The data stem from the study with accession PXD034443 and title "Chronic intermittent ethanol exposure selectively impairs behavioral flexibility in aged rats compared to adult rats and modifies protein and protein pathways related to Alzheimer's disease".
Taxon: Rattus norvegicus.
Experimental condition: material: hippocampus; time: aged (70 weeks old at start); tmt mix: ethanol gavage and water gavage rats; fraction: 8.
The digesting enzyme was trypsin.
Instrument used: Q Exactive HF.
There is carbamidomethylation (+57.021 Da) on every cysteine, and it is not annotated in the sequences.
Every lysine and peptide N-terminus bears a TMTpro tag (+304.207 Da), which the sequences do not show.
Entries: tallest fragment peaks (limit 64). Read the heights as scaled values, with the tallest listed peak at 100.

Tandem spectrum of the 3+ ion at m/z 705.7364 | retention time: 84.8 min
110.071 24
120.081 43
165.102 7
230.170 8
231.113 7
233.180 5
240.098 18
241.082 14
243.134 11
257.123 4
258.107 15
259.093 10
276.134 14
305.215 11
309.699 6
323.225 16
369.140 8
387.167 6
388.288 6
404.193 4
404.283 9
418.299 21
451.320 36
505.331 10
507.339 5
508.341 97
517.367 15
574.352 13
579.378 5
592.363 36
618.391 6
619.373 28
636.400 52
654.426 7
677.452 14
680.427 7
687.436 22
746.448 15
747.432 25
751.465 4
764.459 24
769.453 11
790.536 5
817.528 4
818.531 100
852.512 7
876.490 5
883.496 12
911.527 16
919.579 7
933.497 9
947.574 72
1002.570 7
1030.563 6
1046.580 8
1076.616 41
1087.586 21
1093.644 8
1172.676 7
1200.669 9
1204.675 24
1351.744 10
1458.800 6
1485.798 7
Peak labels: b5 at 818.531 | y2 at 508.341 | b6 at 947.574 | y3 at 636.400 | immonium F at 120.081 | b7 at 1076.616 | y1 at 451.320 | b3 at 592.363 | y3-17 at 619.373 | y4-17 at 747.432 | y4 at 764.459 | b8 at 1204.675 | b4-18 at 687.436 | b1 at 418.299 | int(EQ-18) at 240.098 | y5 at 911.527 | int(EQ) at 258.107 | y4-18 at 746.448 | int(QF) at 276.134 | int(EE-18) at 241.082 | b3-18 at 574.352 | cleaved tag at 305.215 | int(LE) at 243.134 | int(EE) at 259.093 | b9 at 1351.744 | b2 at 505.331 | a6 at 919.579 | y3-18 at 618.391 | a5 at 790.536 | int(QFQ) at 404.193 | int(QQ) at 257.123
Ranking:
- ISSLLEEQFQQGK [99%]
Calculated mass: 2114.1869 Da | Error: +0.2 ppm | Share of listed intensity explained: 74% | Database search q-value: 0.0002 | Observed mass: 2114.187 Da